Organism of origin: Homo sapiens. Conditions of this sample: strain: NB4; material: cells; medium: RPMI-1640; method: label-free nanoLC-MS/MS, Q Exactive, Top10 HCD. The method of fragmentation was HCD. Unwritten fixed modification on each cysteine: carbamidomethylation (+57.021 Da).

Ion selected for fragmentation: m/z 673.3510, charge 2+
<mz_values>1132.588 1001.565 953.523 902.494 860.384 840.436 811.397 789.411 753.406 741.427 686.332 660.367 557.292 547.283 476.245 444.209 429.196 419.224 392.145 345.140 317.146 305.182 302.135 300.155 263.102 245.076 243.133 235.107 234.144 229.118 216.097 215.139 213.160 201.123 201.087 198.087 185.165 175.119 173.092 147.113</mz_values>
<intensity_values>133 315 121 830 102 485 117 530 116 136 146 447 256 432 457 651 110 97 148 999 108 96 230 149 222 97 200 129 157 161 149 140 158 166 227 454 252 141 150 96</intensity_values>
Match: (carb)-TAEVLELAGNASK
Probability: 99%
Chemical formula: C56H96N16O22 | Monoisotopic mass: 1344.6885 Da | Precursor neutral mass: 1344.687 Da | Residues whose order the peaks leave open: T1-A2
Ions assigned:
- y(1), 147.113
- y(2), 234.144
- y(3), 305.182
- y(4), 419.224
- y(5), 476.245
- y(6), 547.283
- y(7), 660.367
- y(8), 789.411
- y(9), 902.494
- y(10), 1001.565
- b(2), 216.097
- b(3), 345.140
- b(4), 444.209
- b(5), 557.292
- b(6), 686.332
- b(2)-H2O, 198.087
- a(3), 317.146
- internal AE-CO, 173.092
- internal VL-CO, 185.165
- internal AE, 201.087
- internal EV-CO, 201.123
- internal VL, 213.160
- internal LE-CO, 215.139
- internal EV, 229.118
- internal LE, 243.133
- internal AEV, 300.155